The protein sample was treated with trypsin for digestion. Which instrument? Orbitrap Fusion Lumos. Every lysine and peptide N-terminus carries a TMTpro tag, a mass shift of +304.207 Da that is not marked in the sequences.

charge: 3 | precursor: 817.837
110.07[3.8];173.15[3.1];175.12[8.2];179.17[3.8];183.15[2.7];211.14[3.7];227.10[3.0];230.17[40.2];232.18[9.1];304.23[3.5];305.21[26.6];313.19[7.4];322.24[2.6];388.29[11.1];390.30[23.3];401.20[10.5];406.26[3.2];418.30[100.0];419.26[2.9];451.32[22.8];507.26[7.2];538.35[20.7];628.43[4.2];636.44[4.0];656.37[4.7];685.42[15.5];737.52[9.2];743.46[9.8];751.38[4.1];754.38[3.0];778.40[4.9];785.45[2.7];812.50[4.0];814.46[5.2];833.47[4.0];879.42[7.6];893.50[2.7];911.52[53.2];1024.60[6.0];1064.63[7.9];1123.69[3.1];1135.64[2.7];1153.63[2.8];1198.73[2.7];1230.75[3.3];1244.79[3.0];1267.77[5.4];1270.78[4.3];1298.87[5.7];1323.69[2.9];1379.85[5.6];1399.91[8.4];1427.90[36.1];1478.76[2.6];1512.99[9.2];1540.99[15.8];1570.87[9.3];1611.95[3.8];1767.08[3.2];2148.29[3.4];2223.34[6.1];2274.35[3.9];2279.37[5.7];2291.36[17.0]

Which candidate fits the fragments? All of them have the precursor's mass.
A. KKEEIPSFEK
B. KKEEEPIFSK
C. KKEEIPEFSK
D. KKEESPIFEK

Answer: C
Ion matches (b and y): 9 for A, 9 for B, 11 for C and 6 for D.

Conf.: confident, 99%
Annotated peaks: tag ion 305.21 | y1+ 451.32 | y2+ 538.35 | y3+ 685.42 | b1+ 737.52 | y4+ 814.46 | y5-H2O+ 893.50 | y5+ 911.52 | y6+ 1024.60 | y7-H2O+ 1135.64 | b3+ 1298.87 | a4+ 1399.91 | b4+ 1427.90 | a5+ 1512.99 | b5+ 1540.99 | b7+ 1767.08